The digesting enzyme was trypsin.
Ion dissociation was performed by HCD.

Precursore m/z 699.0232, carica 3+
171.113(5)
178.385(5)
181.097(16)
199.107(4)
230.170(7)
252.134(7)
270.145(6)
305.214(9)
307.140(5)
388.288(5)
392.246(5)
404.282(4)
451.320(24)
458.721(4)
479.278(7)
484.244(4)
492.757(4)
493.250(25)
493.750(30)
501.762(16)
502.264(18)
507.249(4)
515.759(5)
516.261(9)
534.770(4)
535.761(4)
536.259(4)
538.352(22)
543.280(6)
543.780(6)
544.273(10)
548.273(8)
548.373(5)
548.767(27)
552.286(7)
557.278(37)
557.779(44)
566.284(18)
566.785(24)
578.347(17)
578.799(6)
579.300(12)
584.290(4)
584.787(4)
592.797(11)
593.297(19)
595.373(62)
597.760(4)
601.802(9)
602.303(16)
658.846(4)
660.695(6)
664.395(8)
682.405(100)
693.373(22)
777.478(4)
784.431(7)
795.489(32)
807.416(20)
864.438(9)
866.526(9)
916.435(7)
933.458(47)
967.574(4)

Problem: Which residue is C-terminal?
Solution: Lysine, written K.

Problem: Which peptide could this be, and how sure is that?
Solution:
1. [TMTpro]-SSVDNGS[Phospho]PTALSGSK[TMTpro] | confident, 99%

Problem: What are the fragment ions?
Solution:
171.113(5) [int(PT-28)]
178.385(5) [n/a]
181.097(16) [int(PT-18)]
199.107(4) [int(PT)]
230.170(7) [n/a]
252.134(7) [int(PTA-18)]
270.145(6) [int(PTA)]
305.214(9) [whole tag]
307.140(5) [n/a]
388.288(5) [n/a]
392.246(5) [b1]
404.282(4) [n/a]
451.320(24) [y1]
458.721(4) [n/a]
479.278(7) [b2]
484.244(4) [n/a]
492.757(4) [n/a]
493.250(25) [n/a]
493.750(30) [n/a]
501.762(16) [n/a]
502.264(18) [n/a]
507.249(4) [n/a]
515.759(5) [n/a]
516.261(9) [n/a]
534.770(4) [n/a]
535.761(4) [n/a]
536.259(4) [n/a]
538.352(22) [y2]
543.280(6) [n/a]
543.780(6) [n/a]
544.273(10) [n/a]
548.273(8) [n/a]
548.373(5) [n/a]
548.767(27) [n/a]
552.286(7) [n/a]
557.278(37) [n/a]
557.779(44) [n/a]
566.284(18) [n/a]
566.785(24) [n/a]
578.347(17) [b3]
578.799(6) [n/a]
579.300(12) [n/a]
584.290(4) [n/a]
584.787(4) [n/a]
592.797(11) [n/a]
593.297(19) [n/a]
595.373(62) [y3]
597.760(4) [n/a]
601.802(9) [n/a]
602.303(16) [n/a]
658.846(4) [n/a]
660.695(6) [n/a]
664.395(8) [y4-18]
682.405(100) [y4]
693.373(22) [b4]
777.478(4) [y5-18]
784.431(7) [n/a]
795.489(32) [y5]
807.416(20) [b5]
864.438(9) [b6]
866.526(9) [y6]
916.435(7) [n/a]
933.458(47) [b7-98]
967.574(4) [y7]